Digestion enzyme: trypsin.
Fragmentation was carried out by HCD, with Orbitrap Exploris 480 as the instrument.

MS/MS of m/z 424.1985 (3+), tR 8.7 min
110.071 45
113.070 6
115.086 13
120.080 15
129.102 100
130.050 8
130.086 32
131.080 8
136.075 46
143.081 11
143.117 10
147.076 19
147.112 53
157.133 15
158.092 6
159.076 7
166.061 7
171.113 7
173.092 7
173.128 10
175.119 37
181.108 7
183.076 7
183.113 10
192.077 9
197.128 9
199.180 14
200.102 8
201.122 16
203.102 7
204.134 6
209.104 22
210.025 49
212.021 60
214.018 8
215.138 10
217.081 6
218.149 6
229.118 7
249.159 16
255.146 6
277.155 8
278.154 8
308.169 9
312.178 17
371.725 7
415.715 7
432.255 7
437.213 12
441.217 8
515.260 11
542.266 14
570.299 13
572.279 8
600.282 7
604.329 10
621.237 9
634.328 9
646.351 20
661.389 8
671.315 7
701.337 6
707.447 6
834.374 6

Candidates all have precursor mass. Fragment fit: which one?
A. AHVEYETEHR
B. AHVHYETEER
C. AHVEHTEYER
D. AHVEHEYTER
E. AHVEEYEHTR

Pick A, AHVEYETEHR.

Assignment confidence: 0.99
Assigned peaks: 110.071 [imm H], 136.075 [imm Y], 158.092 [y1-NH3], 175.119 [y1], 181.108 [a2], 209.104 [b2], 308.169 [b3], 312.178 [y2], 437.213 [b4], 441.217 [y3], 542.266 [y4], 572.279 [a5], 600.282 [b5], 671.315 [y5], 834.374 [y6]